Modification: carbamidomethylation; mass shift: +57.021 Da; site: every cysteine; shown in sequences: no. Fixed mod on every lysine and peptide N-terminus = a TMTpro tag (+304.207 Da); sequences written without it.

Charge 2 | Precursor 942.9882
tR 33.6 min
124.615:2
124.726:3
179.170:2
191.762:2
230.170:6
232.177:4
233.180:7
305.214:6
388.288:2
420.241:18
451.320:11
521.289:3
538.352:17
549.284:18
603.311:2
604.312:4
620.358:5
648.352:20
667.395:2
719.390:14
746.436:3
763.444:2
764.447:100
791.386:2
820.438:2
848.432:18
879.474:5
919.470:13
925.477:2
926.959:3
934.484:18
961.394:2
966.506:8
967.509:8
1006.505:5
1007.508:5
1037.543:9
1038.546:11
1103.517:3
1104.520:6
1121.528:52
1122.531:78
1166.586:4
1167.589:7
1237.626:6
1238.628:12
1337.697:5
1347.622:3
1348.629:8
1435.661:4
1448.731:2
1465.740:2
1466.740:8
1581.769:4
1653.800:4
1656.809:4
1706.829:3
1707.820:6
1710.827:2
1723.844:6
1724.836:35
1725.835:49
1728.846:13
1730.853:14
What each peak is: tag ion 305.214, b(1) 420.241, y(1) 451.320, a(2) 521.289, y(2) 538.352, b(2) 549.284, a(3) 620.358, b(3) 648.352, y(3) 667.395, b(4) 719.390, y(4)-18 746.436, y(4) 764.447, a(5) 820.438, b(5) 848.432, y(5) 879.474, b(6) 919.470, y(6) 966.506, y(6) iso1 967.509, b(7) 1006.505, b(7) iso1 1007.508, y(7) 1037.543, y(7) iso1 1038.546, b(8)-18 1103.517, b(8) 1121.528, y(8) 1166.586, y(9) 1237.626, b(10) 1347.622, y(11) 1465.740
Rank 1: DEVAEASDPESK (near certain)
Formula: C67[13C]14H131N15[15N]4O31
Cleavages seen: 11 of 11
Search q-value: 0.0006
Taxon: Mus musculus
Observed mass: 1883.962 Da
Order taken from the database: none

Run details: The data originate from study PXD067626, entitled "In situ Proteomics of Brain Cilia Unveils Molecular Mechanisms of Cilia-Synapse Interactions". Biological source: Mus musculus. Sample conditions: extract: streptavidin-enriched biotinylated proteins; fraction: fraction 1. The enzyme used for digestion was trypsin. Acquired with HCD fragmentation.